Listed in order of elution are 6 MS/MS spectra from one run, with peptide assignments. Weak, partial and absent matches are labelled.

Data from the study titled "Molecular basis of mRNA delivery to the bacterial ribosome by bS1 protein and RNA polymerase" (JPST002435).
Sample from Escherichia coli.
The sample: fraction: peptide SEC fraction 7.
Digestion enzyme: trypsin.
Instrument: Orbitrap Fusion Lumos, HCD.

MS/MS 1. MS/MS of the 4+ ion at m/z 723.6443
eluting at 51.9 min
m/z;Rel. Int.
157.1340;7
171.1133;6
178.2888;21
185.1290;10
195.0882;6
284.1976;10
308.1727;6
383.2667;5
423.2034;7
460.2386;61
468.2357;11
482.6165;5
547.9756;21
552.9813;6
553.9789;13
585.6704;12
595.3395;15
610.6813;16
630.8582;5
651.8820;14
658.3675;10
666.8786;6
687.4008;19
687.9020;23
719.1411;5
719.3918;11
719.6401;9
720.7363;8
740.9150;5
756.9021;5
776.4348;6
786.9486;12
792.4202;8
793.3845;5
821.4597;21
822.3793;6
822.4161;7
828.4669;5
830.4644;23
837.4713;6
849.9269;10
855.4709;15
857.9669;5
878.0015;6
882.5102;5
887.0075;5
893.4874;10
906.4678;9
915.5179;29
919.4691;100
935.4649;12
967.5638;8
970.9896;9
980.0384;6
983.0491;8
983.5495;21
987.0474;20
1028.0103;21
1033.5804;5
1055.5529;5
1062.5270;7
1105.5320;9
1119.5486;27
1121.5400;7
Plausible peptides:
1. GHIINKGEAIGVIAAQSIGE(+14.02)PGTQLTM(+15.99)R (prob. 90%)
Calculated monoisotopic mass: 2890.5335 Da
Taxon: Escherichia coli
Marked peaks: y3 (423.20) | y7 (822.42) | y8 (919.47) | y8 2+ (460.24) | y9 (1062.53) | y10 (1119.55) | b2 (195.09) | b3 (308.17) | b10 (1033.58) | b12 2+ (595.34) | b13 2+ (651.88) | b14 2+ (687.40) | b16 2+ (786.95) | b17 2+ (830.46) | b17 3+ (553.98) | b18 2+ (887.01) | b19 2+ (915.52) | b19 3+ (610.68) | b20 2+ (987.05) | b20 3+ (658.37) | y8-CH4SO (855.47) | y10-CH4SO (1055.55) | b17-H2O 2+ (821.46) | b18-H2O 2+ (878.00) | p-H2O 4+ (719.14) | p-NH3 4+ (719.39) | AI-CO internal (157.13) | IG internal (171.11) | AI internal (185.13) | VIA internal (284.20) | IGVI internal (383.27) | b14 2+ isotope (687.90) | p-NH3 4+ isotope (719.64)

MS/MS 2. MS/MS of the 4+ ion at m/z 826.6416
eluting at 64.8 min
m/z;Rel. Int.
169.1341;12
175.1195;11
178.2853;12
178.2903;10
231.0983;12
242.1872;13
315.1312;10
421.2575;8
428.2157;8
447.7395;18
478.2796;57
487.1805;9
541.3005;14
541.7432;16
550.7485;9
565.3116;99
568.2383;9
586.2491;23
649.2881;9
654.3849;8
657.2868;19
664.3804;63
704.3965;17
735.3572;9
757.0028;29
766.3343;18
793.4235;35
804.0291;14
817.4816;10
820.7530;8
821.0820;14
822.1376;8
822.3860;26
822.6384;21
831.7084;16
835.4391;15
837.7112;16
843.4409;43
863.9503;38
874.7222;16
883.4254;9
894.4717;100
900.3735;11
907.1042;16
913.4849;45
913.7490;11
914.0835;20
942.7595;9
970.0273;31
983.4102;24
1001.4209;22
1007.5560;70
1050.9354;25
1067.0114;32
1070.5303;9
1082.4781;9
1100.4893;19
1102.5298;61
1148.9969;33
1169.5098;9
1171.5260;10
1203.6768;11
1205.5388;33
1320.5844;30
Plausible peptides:
1. GDGEQVAGGETVANW(+31.99)DPHTM(+15.99)PVITEVSGFVR (prob. 85%)
Calculated monoisotopic mass: 3302.5150 Da
Taxon: Escherichia coli
Marked peaks: y1 (175.12) | y3 (421.26) | y4 (478.28) | y5 (565.31) | y6 (664.38) | y7 (793.42) | y8 (894.47) | y8 2+ (447.74) | y9 (1007.56) | y11 (1203.68) | y15 2+ (843.44) | y18 2+ (1067.01) | y19 2+ (1102.53) | y19 3+ (735.36) | b5 (487.18) | b6 (586.25) | b7 (657.29) | b10 (900.37) | b11 (1001.42) | b12 (1100.49) | b13 (1171.53) | b20 2+ (1050.94) | b22 2+ (1149.00) | b23 2+ (1205.54) | b25 2+ (1320.58) | y19-CH4SO 2+ (1070.53) | b6-H2O (568.24) | b11-H2O (983.41) | b12-H2O (1082.48) | p-H2O 4+ (822.14) | p-NH3 4+ (822.39) | ET internal (231.10) | GEQ internal (315.13) | EQVA internal (428.22) | p-NH3 4+ isotope (822.64)

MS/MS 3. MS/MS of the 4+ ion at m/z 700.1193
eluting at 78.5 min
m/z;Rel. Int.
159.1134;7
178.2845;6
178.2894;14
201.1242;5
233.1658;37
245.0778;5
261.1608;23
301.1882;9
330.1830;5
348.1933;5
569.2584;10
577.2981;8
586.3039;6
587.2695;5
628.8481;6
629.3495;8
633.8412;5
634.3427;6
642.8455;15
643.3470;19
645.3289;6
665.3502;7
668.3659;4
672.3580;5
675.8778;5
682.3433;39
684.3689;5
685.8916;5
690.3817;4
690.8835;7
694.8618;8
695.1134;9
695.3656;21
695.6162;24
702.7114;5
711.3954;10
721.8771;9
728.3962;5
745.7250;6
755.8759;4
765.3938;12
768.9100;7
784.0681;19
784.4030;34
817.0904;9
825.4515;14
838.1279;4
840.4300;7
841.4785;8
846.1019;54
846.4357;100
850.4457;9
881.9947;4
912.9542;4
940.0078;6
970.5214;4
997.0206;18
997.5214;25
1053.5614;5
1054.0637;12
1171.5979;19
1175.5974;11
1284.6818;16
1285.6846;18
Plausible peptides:
1. FLSVDEIDDIIDAHSQPIMVLNRR with an M+1 precursor (prob. 99%)
Calculated monoisotopic mass: 2795.4276 Da
Taxon: Escherichia coli
Marked peaks: y7 3+ (301.19) | y11 2+ (675.88) | y12 2+ (711.40) | y13 2+ (768.91) | y14 2+ (825.45) | y15 2+ (881.99) | y17 2+ (997.02) | y18 2+ (1053.56) | y18 3+ (702.71) | y19 3+ (745.73) | y20 2+ (1175.60) | y20 3+ (784.07) | y21 3+ (817.09) | y22 3+ (846.10) | b2 (261.16) | b3 (348.19) | b3-H2O (330.18) | a2 (233.17) | p-H2O 4+ (695.37) | p-NH3 4+ (695.62) | y20 3+ isotope (784.40) | y22 3+ isotope (846.44) | y17 2+ isotope (997.52) | y18 2+ isotope (1054.06)

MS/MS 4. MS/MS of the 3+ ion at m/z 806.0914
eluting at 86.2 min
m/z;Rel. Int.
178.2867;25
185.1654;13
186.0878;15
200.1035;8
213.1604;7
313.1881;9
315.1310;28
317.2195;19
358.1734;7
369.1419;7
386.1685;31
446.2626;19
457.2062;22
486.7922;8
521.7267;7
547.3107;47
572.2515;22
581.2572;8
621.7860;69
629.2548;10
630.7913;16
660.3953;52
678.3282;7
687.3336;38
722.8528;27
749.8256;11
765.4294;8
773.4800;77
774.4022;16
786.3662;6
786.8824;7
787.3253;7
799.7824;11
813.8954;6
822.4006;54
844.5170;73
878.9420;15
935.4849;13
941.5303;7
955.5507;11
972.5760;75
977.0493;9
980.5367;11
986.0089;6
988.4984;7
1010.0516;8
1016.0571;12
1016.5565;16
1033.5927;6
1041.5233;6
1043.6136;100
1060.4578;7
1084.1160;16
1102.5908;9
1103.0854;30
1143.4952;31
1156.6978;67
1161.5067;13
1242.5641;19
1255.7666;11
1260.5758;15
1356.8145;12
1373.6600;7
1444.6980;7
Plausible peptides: not identified

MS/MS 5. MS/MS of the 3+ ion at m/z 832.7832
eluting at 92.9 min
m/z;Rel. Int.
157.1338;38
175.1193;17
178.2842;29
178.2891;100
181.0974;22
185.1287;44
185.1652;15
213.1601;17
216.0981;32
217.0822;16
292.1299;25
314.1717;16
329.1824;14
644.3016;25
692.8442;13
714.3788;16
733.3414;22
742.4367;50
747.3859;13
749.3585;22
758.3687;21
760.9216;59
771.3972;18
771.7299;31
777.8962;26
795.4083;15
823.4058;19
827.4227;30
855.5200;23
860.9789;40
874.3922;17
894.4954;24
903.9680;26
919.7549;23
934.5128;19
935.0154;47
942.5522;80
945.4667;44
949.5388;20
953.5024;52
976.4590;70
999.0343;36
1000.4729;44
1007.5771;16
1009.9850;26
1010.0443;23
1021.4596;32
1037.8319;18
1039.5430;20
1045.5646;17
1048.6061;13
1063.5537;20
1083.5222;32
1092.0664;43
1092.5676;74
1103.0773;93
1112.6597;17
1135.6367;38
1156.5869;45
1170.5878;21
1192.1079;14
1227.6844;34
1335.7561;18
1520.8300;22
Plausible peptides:
1. SKGNVIDPLDMVDGISLPELLE(+14.02)K (prob. 20%)
2. SKGNVIDPLDMVDGISLPE(+14.02)LLEK (prob. 20%)
The doubt is over which residue is modified.
Marked peaks, taking the likeliest candidate: y6 (742.44) | y7 (855.52) | y8 (942.55) | y10 (1112.66) | y11 (1227.68) | b7 (714.38) | b10 (1039.54) | b11 (1170.59) | b13 2+ (692.84) | b15 2+ (777.90)

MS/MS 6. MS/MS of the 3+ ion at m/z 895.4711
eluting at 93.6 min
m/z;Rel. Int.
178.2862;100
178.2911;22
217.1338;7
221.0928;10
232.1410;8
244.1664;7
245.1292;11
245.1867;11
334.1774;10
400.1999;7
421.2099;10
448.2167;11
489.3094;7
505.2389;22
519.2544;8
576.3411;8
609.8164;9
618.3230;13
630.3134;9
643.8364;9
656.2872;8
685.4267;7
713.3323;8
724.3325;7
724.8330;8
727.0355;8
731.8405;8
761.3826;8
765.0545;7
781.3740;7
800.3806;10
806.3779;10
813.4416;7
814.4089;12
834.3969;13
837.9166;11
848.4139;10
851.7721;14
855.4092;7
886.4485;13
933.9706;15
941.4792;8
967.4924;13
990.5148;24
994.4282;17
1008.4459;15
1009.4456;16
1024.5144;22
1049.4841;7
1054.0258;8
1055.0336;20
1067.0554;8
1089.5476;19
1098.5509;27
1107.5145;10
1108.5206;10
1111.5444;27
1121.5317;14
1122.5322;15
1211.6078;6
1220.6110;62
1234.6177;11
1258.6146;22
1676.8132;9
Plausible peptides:
1. GYLSPYFINKPETGAVELESPFIL (prob. 90%)
Calculated monoisotopic mass: 2683.3785 Da
Taxon: Escherichia coli
Marked peaks: y2 (245.19) | y4 (489.31) | y5 (576.34) | b2 (221.09) | b3 (334.18) | b4 (421.21) | b8 (941.48) | b17 2+ (933.97) | b18 2+ (990.51) | b19 2+ (1055.03) | b20 2+ (1098.55) | b22 2+ (1220.61) | b20-H2O 2+ (1089.55) | b22-H2O 2+ (1211.61)